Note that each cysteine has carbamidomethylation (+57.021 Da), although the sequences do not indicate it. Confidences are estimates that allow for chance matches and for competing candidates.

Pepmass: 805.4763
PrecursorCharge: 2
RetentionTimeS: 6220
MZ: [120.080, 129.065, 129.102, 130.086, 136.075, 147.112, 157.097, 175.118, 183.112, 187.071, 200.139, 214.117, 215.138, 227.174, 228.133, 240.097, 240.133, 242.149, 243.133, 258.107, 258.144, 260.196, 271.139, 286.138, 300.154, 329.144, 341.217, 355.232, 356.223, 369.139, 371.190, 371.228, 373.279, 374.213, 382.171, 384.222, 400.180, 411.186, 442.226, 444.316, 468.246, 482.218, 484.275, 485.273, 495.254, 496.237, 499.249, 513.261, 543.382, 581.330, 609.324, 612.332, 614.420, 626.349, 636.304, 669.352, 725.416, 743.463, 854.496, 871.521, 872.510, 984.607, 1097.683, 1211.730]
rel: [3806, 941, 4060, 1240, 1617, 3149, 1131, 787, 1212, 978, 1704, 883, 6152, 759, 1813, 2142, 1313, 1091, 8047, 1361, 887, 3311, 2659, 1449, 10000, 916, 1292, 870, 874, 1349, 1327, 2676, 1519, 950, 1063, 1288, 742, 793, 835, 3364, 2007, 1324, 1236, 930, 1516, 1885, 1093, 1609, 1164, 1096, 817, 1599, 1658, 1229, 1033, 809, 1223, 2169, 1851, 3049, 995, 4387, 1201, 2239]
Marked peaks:
ion	m/z
y1	147.112
y2	260.196
y3	373.279
y4	444.316
y5	543.382
y6	614.420
y7	743.463
y8	871.521
y9	984.607
y10	1097.683
y11	1211.730
b2	243.133
b3	300.154
b5	513.261
b6	626.349
y1-H2O	129.102
y1-NH3	130.086
y8-NH3	854.496
b5-H2O	495.254
b5-NH3	496.237
b6-NH3	609.324
a2	215.138
a5	485.273
int GV	157.097
int EG	187.071
int NL-CO	200.139
int VN	214.117
int LL	227.174
int NL	228.133
int QE-H2O	240.097
int LQ	242.149
int QE	258.107
int GVN	271.139
int EGV	286.138
int QEA	329.144
int NLL	341.217
int LLQ	355.232
int LQE	371.190
int GVNL	384.222
int EGVN	400.180
int LQEA	442.226
int LLQE	484.275
Peptide: IEGVNLLQEAVAILK
Confidence in the match: 99%
Molecular formula: C73H128N18O22 | Theoretical neutral mass: 1608.9451 Da | Mass error: -4.4 ppm | Cleavages seen: 13 of 14 | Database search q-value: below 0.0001 | Protein match: AsmA domain-containing protein (NITMOv2_0201, A0A0K2G6P0) | Organism: Nitrospira moscoviensis | Observed mass: 1608.938 Da | Order not fixed by the main ion series: I1-E2

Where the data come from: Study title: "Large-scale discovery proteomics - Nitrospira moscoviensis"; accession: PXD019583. Species: Nitrospira moscoviensis. Conditions of this sample: run type: fraction series; strain: M-1; genome: NZ_CP011801.1; material: cells; medium: NOB mineral salts medium with nitrite; setting: membrane bioreactor, steady state; extract: soluble protein fraction, high pH reversed-phase fractionated; fraction: high pH fraction 6. Cleaved with trypsin. The mass spectrometer used for acquisition was Q Exactive.